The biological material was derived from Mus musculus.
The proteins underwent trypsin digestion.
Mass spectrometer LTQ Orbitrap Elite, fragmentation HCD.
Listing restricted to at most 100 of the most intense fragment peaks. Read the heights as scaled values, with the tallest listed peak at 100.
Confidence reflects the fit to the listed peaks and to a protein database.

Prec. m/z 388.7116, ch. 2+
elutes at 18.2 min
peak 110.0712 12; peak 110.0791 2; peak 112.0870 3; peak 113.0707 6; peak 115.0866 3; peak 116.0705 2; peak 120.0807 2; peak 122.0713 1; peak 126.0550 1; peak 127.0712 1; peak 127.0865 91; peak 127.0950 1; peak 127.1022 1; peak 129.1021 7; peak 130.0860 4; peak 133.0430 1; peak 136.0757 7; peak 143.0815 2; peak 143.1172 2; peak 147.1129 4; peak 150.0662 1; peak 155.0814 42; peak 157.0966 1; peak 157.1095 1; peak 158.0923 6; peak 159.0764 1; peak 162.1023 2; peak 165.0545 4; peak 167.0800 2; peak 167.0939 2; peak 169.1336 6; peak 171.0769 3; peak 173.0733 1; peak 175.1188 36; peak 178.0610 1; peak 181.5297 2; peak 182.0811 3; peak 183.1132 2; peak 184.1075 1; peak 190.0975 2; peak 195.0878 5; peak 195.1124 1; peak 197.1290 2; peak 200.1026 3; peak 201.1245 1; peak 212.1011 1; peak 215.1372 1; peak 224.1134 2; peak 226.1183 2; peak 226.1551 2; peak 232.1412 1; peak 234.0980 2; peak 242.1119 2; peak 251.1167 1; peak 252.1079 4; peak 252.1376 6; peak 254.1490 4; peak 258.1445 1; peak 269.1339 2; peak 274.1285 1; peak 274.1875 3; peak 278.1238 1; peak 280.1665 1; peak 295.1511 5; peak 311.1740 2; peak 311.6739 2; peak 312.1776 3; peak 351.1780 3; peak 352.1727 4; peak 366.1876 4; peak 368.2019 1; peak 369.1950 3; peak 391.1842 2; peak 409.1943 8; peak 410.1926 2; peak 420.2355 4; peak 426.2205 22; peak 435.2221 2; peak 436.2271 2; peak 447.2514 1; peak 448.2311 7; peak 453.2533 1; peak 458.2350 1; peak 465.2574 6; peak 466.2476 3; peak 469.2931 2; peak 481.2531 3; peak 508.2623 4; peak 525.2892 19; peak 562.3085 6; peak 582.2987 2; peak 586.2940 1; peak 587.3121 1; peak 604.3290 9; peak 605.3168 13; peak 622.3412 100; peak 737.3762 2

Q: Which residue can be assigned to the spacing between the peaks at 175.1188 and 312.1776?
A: The spacing comes out at 137.0588. That corresponds to histidine (H), residue mass 137.0589.

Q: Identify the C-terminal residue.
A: Arginine (R).

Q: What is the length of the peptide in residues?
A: Residues: 8.

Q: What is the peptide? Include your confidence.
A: GPPVGGHR [99%]

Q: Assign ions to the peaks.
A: y1 = 175.1188 | y2 = 312.1776 | y3 = 369.1950 | y4 = 426.2205 | y5 = 525.2892 | y6 = 622.3412 | y6(2+) = 311.6739 | b2 = 155.0814 | y1-H2O = 157.1095 | y1-NH3 = 158.0923 | y2-NH3 = 295.1511 | y3-NH3 = 352.1727 | y4-NH3 = 409.1943 | y5-NH3 = 508.2623 | y6-NH3 = 605.3168 | a2 = 127.0865 | internal-VG-CO = 129.1021 | internal-VG = 157.0966 | internal-GH-CO = 167.0939 | internal-PV-CO = 169.1336 | internal-GH = 195.0878 | internal-PP = 195.1124 | internal-PV = 197.1290 | internal-GGH = 252.1079 | internal-PVG = 254.1490 | internal-PVGG = 311.1740 | internal-VGGH = 351.1780 | internal-PVGGH = 448.2311 | imm. H = 110.0712 | imm. R-NH3 = 112.0870